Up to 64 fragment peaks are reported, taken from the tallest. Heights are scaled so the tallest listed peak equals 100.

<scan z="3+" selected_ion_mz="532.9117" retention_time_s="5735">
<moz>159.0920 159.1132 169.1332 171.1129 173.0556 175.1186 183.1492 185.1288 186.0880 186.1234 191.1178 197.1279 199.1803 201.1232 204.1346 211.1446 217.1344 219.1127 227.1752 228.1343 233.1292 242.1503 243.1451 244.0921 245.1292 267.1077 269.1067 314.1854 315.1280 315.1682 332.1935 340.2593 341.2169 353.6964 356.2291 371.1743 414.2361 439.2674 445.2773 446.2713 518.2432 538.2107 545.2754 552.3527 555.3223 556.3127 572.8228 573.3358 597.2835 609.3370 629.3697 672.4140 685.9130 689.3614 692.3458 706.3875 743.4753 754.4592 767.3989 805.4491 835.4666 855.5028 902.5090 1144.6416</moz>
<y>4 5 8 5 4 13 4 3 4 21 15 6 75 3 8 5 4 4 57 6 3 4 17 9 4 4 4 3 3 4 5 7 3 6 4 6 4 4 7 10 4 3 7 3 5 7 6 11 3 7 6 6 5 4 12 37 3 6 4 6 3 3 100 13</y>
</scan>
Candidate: no confident match
Observed mass: 1595.713 Da

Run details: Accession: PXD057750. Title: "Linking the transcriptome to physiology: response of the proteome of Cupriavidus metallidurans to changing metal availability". Sample source (organism): Cupriavidus metallidurans CH34. Sample conditions: medium: Tris-buffered mineral salt medium with sodium gluconate. Enzymatic digestion was performed using trypsin. Mass spectrometer Orbitrap Exploris 480, fragmentation HCD.